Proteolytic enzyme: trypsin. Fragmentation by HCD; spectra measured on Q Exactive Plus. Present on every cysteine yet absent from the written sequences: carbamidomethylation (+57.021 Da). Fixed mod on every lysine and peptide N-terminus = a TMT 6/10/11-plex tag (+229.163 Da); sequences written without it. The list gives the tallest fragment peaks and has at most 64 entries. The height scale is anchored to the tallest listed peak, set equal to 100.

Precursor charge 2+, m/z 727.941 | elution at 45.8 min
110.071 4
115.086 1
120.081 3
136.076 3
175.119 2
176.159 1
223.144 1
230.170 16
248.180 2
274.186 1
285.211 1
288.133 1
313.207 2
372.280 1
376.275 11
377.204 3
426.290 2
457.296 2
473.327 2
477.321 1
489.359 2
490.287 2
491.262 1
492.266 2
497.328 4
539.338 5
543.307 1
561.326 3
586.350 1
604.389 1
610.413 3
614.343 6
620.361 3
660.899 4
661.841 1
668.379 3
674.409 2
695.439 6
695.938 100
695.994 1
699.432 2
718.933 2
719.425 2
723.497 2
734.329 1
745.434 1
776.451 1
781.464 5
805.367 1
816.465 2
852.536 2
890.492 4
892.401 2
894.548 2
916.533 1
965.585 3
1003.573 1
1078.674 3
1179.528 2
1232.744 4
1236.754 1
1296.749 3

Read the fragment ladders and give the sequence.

A neutral mass of 1453.867 Da follows from the precursor at m/z 727.941 with charge 2+.

Starting from water plus a proton (19.018), the y series reads from the C-terminus:
y1 376.275: +357.257 = K(+229.16)
y2 539.338: +163.063 = Y
y3 668.379: +129.041 = E
y4 781.464: +113.085 = L/I
y5 894.548: +113.084 = L/I
y6 965.585: +71.037 = A
y7 1078.674: +113.089 = L/I
From the last y ion up to MH+: 376.20 = M(+15.99) with the terminal +229.16

b ladder (N-terminus first), start = proton (1.007):
b1 377.204: +376.197 = M(+15.99) with the terminal +229.16
b2 490.287: +113.083 = L/I
b3 561.326: +71.039 = A
b4 674.409: +113.083 = L/I
b6 916.533: +242.124 = a gap that fits E + L/I (order open)
Gap between the last b ion and the whole peptide (MH+, less water): 520.33 = a gap that fits K(+229.16) + Y (order open)

The peptide matched here is M(ox)LAILEYK; its mass is calculated as 1453.862 Da. Caveat: nothing in these steps tells L from I.

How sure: 99%
Assignments: 376.275 [y1]; 539.338 [y2]; 668.379 [y3]; 781.464 [y4]; 894.548 [y5]; 965.585 [y6]; 1078.674 [y7]; 377.204 [b1]; 490.287 [b2]; 561.326 [b3]; 674.409 [b4]; 916.533 [b6]; 426.290 [b2-CH4SO]; 497.328 [b3-CH4SO]; 610.413 [b4-CH4SO]; 723.497 [b5-CH4SO]; 852.536 [b6-CH4SO]; 695.938 [precursor-CH4SO²⁺]; 718.933 [precursor-H2O²⁺]; 719.425 [precursor-NH3²⁺]; 136.076 [imm. Y]; 230.170 [tag ion]